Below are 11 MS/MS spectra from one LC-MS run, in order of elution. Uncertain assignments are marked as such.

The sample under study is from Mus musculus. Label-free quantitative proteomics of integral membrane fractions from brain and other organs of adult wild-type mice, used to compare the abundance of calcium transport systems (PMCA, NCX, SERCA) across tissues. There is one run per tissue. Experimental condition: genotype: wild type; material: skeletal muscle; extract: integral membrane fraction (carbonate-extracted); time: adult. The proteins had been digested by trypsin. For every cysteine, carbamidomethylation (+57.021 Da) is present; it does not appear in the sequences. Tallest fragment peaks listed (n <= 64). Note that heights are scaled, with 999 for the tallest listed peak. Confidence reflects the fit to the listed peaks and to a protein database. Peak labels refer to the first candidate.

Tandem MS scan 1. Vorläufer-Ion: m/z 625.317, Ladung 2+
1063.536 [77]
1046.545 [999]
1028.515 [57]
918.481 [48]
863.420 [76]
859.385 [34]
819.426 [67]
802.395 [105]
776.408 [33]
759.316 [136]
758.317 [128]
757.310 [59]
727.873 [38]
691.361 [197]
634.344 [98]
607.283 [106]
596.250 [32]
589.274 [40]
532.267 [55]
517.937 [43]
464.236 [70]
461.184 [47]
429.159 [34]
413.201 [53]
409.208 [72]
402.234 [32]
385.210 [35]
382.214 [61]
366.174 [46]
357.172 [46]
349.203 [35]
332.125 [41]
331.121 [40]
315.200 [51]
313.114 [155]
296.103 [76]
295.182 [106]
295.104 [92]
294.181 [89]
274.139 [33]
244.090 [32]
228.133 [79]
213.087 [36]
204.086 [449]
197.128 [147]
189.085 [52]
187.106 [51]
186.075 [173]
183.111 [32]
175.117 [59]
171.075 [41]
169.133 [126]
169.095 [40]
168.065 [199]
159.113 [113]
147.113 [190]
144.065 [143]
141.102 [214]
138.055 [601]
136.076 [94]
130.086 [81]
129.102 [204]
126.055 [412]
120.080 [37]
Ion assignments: {"Y0": 1046.55, "HexNAc fragment oxonium": 138.06, "HexNAc oxonium": 204.09, "y1-18": 129.10, "HexNAc-2H2O oxonium": 168.07, "y7": 691.36, "y1": 147.11, "HexNAc-H2O oxonium": 186.08, "HexNAc fragment oxonium": 144.07, "y8-17": 802.40, "y6": 634.34, "y1-17": 130.09, "b3": 228.13, "y4": 464.24, "y8": 819.43, "y9": 918.48, "y3": 349.20}
Interpretation: GAVQGGLDTTK with O-linked sugar of composition HexNAc1 (+203.079 Da) (unlocalised)
Estimated confidence: 0.90

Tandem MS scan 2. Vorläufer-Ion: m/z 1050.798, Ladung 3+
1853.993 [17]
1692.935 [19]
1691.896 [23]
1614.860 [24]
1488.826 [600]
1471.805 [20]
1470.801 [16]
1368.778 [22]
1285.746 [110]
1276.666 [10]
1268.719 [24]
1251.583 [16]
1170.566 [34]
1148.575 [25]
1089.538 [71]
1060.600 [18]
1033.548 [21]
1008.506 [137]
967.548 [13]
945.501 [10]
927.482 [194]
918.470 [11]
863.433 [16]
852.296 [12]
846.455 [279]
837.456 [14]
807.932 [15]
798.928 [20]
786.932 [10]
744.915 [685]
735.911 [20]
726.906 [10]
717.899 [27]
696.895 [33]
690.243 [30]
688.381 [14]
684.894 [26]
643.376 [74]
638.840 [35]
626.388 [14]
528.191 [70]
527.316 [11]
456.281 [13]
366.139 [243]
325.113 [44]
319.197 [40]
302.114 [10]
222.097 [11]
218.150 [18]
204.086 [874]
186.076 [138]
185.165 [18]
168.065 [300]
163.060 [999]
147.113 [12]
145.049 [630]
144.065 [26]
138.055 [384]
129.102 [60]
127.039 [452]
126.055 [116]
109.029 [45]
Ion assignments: {"HexNAc oxonium": 204.09, "Y1^2+": 744.92, "Y1": 1488.83, "HexNAc fragment oxonium": 138.06, "HexNAc-2H2O oxonium": 168.07, "Y2^2+": 846.46, "HexHexNAc oxonium": 366.14, "y9-18": 927.48, "HexNAc-H2O oxonium": 186.08, "Y4^2+": 1008.51, "Y0": 1285.75, "Y0^2+": 643.38, "Y5^2+": 1089.54, "Hex2HexNAc oxonium": 528.19, "y1-18": 129.10, "y3": 319.20, "HexNAc fragment oxonium": 144.07, "Y2": 1691.90, "y2": 218.15, "a2": 185.17, "b6": 626.39, "b8-17": 837.46, "b9": 967.55, "b4": 456.28, "y1": 147.11, "b5": 527.32, "y9": 945.50}
Interpretation: VLKDAVNN(+1864.63)ITAK
Estimated confidence: 0.90
Formula: C126H216N18O73
Taxon: Mus musculus

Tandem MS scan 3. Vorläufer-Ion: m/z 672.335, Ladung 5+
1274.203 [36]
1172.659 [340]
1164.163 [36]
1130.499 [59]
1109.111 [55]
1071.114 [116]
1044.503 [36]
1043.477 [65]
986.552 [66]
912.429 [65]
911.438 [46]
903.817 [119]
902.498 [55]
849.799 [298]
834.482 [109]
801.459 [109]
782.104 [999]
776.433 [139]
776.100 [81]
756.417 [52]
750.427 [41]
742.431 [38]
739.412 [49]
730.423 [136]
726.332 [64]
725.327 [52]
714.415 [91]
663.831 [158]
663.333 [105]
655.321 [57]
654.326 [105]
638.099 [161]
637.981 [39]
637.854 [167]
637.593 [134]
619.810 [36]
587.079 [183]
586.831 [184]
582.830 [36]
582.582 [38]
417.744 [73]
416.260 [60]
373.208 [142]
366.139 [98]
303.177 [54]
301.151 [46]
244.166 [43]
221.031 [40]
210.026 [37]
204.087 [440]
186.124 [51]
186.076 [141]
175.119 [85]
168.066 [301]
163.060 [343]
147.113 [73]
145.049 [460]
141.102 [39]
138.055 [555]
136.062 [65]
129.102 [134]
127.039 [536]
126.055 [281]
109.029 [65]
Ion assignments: no assignments
Interpretation: unassigned

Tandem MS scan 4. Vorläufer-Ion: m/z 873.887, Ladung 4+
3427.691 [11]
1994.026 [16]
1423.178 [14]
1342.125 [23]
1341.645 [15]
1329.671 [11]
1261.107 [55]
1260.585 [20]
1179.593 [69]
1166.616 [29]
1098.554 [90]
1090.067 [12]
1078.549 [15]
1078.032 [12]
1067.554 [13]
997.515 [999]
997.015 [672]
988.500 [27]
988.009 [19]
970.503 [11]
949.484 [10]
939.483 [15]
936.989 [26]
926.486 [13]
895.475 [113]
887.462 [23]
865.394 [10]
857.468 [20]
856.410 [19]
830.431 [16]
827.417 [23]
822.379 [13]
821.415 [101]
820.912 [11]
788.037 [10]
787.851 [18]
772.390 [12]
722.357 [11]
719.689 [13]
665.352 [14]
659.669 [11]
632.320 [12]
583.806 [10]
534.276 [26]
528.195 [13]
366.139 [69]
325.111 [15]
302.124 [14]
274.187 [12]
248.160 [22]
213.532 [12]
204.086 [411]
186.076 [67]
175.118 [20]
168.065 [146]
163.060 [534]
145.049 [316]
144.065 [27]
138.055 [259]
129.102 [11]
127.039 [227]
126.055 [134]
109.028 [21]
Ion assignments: {"Y1^2+ isotope": 997.52, "Y1^2+": 997.02, "HexNAc oxonium": 204.09, "HexNAc fragment oxonium": 138.06, "HexNAc-2H2O oxonium": 168.07, "Y0^2+": 895.48, "Y2^2+": 1098.55, "Y3^2+": 1179.59, "HexHexNAc oxonium": 366.14, "HexNAc-H2O oxonium": 186.08, "b10": 1166.62, "HexNAc fragment oxonium": 144.07, "b9^2+": 534.28, "y2": 248.16, "Y4^2+": 1260.59, "b8": 939.48, "Y5^2+": 1341.65, "b11^2+": 665.35, "Hex2HexNAc oxonium": 528.20, "b9": 1067.55, "y1-18": 129.10, "b11": 1329.67, "b12^2+": 722.36, "b10^2+": 583.81}
Interpretation: VPTREENLQVYN(+1702.58)VTK
Estimated confidence: 0.90
Formula: C142H234N24O76
Taxon: Mus musculus

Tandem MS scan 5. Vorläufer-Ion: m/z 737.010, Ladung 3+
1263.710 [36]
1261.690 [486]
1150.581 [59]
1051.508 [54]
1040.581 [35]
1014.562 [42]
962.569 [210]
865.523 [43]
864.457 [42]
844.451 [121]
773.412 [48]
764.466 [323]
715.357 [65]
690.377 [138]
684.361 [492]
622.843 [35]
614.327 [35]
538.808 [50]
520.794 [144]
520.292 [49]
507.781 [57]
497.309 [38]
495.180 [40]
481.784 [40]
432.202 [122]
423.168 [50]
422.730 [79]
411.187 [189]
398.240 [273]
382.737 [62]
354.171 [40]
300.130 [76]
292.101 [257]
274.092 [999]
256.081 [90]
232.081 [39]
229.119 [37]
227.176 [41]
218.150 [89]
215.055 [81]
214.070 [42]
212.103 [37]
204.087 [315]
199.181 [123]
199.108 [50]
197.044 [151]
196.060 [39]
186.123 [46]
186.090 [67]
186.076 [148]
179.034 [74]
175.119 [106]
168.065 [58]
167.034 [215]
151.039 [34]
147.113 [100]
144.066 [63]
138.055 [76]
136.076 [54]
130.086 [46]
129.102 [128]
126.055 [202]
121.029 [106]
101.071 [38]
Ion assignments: {"NeuAc-H2O oxonium": 274.09, "Y0": 1261.69, "y8": 764.47, "HexNAc oxonium": 204.09, "y4": 398.24, "NeuAc oxonium": 292.10, "y10": 962.57, "HexNAc-H2O oxonium": 186.08, "y1-18": 129.10, "y1": 147.11, "HexNAc fragment oxonium": 138.06, "b3": 300.13, "b2": 186.09, "HexNAc fragment oxonium": 144.07, "y8^2+": 382.74, "HexNAc-2H2O oxonium": 168.07, "y11^2+": 538.81, "int. PT": 199.11, "y1-17": 130.09, "b9": 864.46, "y10^2+": 481.78, "y5": 497.31, "int. NP": 212.10}
Interpretation: ANNPT(+947.32)PGLVPGPK
Estimated confidence: 0.90
Formula: C92H149N19O43
Taxon: Mus musculus

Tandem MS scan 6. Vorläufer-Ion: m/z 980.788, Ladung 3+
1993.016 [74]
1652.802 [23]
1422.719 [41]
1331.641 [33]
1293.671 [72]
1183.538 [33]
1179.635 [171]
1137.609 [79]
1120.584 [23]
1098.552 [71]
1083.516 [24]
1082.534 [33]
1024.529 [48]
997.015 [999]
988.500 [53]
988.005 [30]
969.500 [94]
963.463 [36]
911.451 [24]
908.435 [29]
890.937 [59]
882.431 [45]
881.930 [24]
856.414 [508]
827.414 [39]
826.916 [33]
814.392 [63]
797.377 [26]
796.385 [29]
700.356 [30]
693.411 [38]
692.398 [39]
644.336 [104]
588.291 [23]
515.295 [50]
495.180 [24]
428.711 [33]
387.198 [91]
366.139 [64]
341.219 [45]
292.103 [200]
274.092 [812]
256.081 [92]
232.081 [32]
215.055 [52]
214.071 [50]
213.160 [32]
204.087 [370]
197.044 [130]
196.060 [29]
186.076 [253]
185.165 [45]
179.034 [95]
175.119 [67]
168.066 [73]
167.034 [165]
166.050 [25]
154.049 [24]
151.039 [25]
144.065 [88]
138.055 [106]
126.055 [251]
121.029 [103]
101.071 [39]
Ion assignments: {"Y0^2+": 997.02, "NeuAc-H2O oxonium": 274.09, "y7": 856.41, "HexNAc oxonium": 204.09, "HexNAc-H2O oxonium": 186.08, "NeuAc oxonium": 292.10, "y10": 1179.64, "HexNAc fragment oxonium": 138.06, "y5": 644.34, "y8": 969.50, "y3": 387.20, "HexNAc fragment oxonium": 144.07, "b10": 1137.61, "Y0": 1993.02, "HexNAc-2H2O oxonium": 168.07, "y11": 1293.67, "Y1^2+": 1098.55, "y1": 175.12, "HexHexNAc oxonium": 366.14, "b7": 814.39, "y15^2+": 890.94, "y4": 515.30, "b9": 1024.53, "b3": 341.22, "a2": 185.17, "y15-17^2+": 882.43, "y12": 1422.72, "imm. Q": 101.07, "y14^2+ isotope": 827.41, "y7^2+": 428.71, "y14^2+": 826.92, "b2": 213.16, "b6": 700.36, "b7-18": 796.39, "b8": 911.45, "y15-18^2+": 881.93, "y14": 1652.80, "b10-17": 1120.58}
Interpretation: VLQT(+947.32)EENPLLPDEKPDR
Estimated confidence: 0.90
Formula: C122H198N26O57
Taxon: Mus musculus

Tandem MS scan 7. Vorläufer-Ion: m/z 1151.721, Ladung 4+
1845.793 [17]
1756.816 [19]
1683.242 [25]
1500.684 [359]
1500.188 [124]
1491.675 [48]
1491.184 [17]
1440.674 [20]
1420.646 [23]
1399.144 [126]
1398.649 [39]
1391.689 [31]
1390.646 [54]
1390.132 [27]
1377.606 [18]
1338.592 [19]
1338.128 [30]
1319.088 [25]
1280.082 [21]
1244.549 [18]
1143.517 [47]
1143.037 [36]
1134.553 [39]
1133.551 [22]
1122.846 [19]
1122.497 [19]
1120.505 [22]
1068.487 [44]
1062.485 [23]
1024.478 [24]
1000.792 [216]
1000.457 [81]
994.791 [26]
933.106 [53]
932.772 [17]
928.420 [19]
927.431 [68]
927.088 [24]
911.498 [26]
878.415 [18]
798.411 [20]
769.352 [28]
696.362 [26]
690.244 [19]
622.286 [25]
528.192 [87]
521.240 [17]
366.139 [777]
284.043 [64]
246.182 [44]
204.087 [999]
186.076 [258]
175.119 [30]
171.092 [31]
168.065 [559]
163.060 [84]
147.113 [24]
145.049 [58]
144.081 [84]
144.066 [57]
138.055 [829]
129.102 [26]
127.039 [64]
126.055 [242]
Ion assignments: no assignments
Interpretation: unknown

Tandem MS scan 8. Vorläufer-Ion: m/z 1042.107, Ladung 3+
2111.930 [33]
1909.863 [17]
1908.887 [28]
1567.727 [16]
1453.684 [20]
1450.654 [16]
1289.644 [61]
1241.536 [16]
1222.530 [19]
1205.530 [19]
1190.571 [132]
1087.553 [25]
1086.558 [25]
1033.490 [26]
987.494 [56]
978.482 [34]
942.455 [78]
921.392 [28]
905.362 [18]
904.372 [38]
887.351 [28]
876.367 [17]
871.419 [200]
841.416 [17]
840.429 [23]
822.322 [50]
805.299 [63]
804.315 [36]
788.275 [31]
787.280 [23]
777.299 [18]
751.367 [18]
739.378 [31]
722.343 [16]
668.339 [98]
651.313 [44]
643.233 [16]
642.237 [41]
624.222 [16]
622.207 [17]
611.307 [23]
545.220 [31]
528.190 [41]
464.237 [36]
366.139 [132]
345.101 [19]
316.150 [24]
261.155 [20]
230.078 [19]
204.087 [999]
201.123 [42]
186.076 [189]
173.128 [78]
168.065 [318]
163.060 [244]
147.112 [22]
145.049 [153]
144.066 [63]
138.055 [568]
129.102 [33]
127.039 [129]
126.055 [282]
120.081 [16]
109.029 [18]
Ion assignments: no assignments
Interpretation: no confident match

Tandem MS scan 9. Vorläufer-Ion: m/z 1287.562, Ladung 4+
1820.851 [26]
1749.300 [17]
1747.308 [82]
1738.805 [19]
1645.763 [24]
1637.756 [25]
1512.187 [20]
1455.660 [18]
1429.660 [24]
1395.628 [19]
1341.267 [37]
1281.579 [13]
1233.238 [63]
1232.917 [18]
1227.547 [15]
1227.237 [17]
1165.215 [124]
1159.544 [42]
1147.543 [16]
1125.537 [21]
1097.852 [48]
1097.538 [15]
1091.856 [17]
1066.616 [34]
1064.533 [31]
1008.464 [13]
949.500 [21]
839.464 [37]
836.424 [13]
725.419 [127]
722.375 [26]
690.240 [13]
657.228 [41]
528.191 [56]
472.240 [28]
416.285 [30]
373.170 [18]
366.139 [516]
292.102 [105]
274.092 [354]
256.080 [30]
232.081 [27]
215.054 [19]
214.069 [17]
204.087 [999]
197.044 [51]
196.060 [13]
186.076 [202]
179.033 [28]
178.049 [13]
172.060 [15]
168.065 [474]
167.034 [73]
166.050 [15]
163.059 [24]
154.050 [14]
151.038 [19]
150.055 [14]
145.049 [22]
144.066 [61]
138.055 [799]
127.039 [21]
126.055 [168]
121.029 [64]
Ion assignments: {"HexNAc oxonium": 204.09, "HexNAc fragment oxonium": 138.06, "HexHexNAc oxonium": 366.14, "HexNAc-2H2O oxonium": 168.07, "NeuAc-H2O oxonium": 274.09, "HexNAc-H2O oxonium": 186.08, "y7": 725.42, "Y1^3+": 1165.22, "NeuAc oxonium": 292.10, "Y1^2+": 1747.31, "HexNAc fragment oxonium": 144.07, "Hex2HexNAc oxonium": 528.19, "HexHexNAcNeuAc oxonium": 657.23, "y8": 839.46, "y10": 1066.62, "b10": 1064.53, "y4": 416.29, "b5": 472.24, "b7": 722.38, "b13": 1429.66, "Y0^2+": 1645.76, "b9": 949.50, "Y2^3+": 1232.92, "b4": 373.17, "Y0^3+": 1097.54, "b8": 836.42, "Y2+Fuc^3+": 1281.58}
Interpretation: DGSIVIHNLDYSDNGTFTCDVKNPPDIVGK, glycosylated (about 1857 Da of glycan, composition uncertain)
Estimated confidence: 0.90

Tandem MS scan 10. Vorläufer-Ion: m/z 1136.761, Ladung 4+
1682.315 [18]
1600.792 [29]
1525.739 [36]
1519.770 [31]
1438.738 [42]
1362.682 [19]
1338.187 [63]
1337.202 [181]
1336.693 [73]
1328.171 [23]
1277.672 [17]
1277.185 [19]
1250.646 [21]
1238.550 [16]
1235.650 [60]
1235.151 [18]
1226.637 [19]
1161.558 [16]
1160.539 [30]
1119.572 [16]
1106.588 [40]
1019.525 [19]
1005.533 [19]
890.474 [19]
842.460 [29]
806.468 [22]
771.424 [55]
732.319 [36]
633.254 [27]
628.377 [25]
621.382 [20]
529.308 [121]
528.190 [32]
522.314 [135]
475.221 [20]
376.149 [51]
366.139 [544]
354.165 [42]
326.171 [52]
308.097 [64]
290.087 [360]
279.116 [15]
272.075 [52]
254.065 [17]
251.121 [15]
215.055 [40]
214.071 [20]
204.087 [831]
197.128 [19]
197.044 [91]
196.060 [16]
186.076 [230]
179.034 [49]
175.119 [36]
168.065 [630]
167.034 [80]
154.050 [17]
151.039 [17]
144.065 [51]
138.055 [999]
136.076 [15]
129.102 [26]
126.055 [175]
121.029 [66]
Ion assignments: no assignments
Interpretation: not identified

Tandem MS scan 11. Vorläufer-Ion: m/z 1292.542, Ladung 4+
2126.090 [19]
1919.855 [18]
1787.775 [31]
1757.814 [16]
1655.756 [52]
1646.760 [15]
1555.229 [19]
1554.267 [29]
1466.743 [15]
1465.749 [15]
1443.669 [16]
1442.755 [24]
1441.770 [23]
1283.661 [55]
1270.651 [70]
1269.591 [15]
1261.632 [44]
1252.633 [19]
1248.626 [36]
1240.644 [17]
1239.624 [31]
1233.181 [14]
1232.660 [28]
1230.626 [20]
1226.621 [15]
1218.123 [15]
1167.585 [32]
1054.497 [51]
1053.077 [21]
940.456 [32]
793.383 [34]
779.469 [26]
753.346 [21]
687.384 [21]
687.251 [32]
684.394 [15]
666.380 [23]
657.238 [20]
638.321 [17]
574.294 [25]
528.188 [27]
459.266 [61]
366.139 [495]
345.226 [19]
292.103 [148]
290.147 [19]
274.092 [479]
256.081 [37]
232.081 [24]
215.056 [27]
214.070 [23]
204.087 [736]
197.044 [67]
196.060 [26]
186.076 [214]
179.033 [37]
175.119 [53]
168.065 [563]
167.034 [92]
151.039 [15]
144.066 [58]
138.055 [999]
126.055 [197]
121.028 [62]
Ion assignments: no assignments
Interpretation: no peptide assigned